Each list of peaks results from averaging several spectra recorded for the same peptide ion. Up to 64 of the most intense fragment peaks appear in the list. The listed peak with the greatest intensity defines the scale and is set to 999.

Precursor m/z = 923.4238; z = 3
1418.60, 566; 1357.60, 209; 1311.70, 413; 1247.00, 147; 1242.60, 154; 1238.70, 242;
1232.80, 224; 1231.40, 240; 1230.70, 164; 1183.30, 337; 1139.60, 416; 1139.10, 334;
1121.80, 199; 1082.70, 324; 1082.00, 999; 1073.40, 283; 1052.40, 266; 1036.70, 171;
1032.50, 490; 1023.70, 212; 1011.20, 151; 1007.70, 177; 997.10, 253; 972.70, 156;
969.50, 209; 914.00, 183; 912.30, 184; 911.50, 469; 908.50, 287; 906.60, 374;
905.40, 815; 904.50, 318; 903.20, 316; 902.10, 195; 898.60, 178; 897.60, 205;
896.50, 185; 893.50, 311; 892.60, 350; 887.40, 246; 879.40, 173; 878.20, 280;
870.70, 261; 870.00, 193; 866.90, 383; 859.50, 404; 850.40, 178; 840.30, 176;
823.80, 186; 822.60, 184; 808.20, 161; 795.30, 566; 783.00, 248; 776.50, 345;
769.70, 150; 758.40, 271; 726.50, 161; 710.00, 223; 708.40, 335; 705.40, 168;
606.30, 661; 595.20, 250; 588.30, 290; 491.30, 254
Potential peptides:
  YQSLNSDLPNVDEADALM(ox)AVDSQEK | highly likely
Molecular formula: C115H182N30O47S
Matched intensity: 34%
Bonds covered: 10 of 24
From protein: V-type proton ATPase subunit a (vph1, O13742)
Taxon: Schizosaccharomyces pombe
Order not fixed by the main ion series: Y1-L4, N5-D7, L8-V11, D12-A16, L17-M18, V20-D21
Peak labels: 491.30 -> y4; 705.40 -> y6; 776.50 -> y7; 1036.70 -> y9; 769.70 -> y14++; 1139.10 -> y21++; 808.20 -> b7; 866.90 -> b16++; 997.10 -> b18++; 1032.50 -> b19++; 1183.30 -> b22++; 1247.00 -> b23++; 1311.70 -> b24++; 758.40 -> y7-H2O; 822.60 -> b15-H2O++; 1023.70 -> b19-H2O++; 588.30 -> b5-H2O or y5-H2O; 606.30 -> y5 or b5; 1082.00 -> y20++ or b20++

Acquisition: Sample: Schizosaccharomyces pombe. The technique used to fragment the peptides was CID. MS2 resolution: low (0.5 m/z tolerance).